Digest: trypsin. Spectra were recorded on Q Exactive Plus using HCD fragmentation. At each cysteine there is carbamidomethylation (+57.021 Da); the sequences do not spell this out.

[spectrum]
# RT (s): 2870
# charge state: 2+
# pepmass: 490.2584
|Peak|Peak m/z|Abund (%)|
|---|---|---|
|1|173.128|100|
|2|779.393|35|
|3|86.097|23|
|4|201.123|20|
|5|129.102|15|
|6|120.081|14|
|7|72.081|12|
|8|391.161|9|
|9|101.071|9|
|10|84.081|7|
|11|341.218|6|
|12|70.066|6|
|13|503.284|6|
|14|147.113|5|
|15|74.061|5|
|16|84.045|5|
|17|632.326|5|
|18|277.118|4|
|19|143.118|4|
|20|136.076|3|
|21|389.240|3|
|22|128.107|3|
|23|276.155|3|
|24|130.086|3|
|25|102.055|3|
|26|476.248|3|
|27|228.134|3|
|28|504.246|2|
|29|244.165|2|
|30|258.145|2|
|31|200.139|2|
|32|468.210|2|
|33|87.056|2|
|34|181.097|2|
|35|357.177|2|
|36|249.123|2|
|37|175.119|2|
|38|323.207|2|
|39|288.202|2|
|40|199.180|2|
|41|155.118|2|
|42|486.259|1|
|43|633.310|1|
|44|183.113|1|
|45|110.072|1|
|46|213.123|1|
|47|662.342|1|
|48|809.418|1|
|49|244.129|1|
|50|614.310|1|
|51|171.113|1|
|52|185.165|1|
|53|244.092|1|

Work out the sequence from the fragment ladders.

Neutral mass 978.502 Da (precursor m/z 490.2584, 2+).

y fragments, read from the C-terminus, starting with one water and one proton (19.018):
y1 147.113: +128.095 = K
y2 276.155: +129.042 = E
y3 389.240: +113.085 = L/I
y4 503.284: +114.044 = N
y5 632.326: +129.042 = E
y6 779.393: +147.067 = F
What is left from the last y ion to MH+: 200.12 = a gap consistent with L/I + S, or T + V

Partial sequence: [gap 200.12]FENLEK. Read L as L or I.

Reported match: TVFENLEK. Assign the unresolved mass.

Gap 200.12 -> TV (200.116)
Total: 978.502 Da calculated, 978.502 Da from the precursor.

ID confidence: 99%
Peak assignments: 173.128 a2, 779.393 y6, 86.097 imm L/I, 201.123 b2, 129.102 y1-H2O, 120.081 imm F, 72.081 imm V, 391.161 int FEN, 84.081 imm K-NH3, 503.284 y4, 147.113 y1, 74.061 a1, 84.045 imm E-H2O, 632.326 y5, 277.118 int FE, 389.240 y3, 276.155 y2, 130.086 y1-NH3, 102.055 imm E, 228.134 int NL, 504.246 int FENL, 258.145 y2-H2O, 200.139 int NL-CO, 87.056 imm N, 357.177 int ENL, 249.123 int FE-CO, 486.259 y4-NH3, 183.113 b2-H2O, 614.310 y5-H2O, 244.092 int EN